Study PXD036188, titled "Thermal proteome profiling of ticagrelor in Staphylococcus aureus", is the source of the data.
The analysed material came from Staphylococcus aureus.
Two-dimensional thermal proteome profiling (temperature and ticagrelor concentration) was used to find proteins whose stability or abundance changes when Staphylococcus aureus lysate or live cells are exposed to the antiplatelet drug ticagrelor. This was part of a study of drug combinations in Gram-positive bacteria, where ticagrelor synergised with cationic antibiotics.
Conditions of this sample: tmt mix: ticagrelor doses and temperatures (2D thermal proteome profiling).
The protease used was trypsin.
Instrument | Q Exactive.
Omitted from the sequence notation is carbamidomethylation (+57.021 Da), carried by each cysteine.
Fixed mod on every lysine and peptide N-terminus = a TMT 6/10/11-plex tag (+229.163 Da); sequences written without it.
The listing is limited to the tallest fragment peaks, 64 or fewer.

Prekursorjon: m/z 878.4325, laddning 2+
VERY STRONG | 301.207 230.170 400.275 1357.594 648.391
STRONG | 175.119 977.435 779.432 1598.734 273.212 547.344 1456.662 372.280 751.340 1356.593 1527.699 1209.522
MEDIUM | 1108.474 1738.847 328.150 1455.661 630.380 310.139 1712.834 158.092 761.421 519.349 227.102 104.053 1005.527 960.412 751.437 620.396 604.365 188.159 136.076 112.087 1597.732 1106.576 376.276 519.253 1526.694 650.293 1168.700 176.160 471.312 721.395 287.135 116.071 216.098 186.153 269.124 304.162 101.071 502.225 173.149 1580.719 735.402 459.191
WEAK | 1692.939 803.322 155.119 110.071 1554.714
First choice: AVFTMPETMSQER
Confidence: secure
Mods: only the fixed ones
Chemical formula: C72[13C]4H123N18[15N]O24S2
Monoisotopic mass: 1754.8534 Da
Source protein: Cysteine synthase (cysK, P63870)
Protein positions: 92-104
Species: Staphylococcus aureus
Assigned peaks:
* 175.12 = y1
* 304.16 = y2
* 519.25 = y4
* 650.29 = y5
* 751.34 = y6
* 977.44 = y8
* 1108.47 = y9
* 1209.52 = y10
* 1356.59 = y11
* 1455.66 = y12
* 301.21 = b1
* 400.28 = b2
* 547.34 = b3
* 648.39 = b4
* 779.43 = b5
* 1005.53 = b7
* 1106.58 = b8
* 158.09 = y1-NH3
* 287.14 = y2-NH3
* 502.23 = y4-NH3
* 960.41 = y8-NH3
* 630.38 = b4-H2O
* 761.42 = b5-H2O
* 273.21 = a1
* 372.28 = a2
* 519.35 = a3
* 620.40 = a4
* 751.44 = a5
* 216.10 = int. SQ
* 227.10 = int. PE
* 310.14 = int. PET-H2O
* 328.15 = int. PET
* 459.19 = int. TMPE
* 101.07 = imm. Q
* 104.05 = imm. M
* 112.09 = imm. R-NH3
* 230.17 = intact tag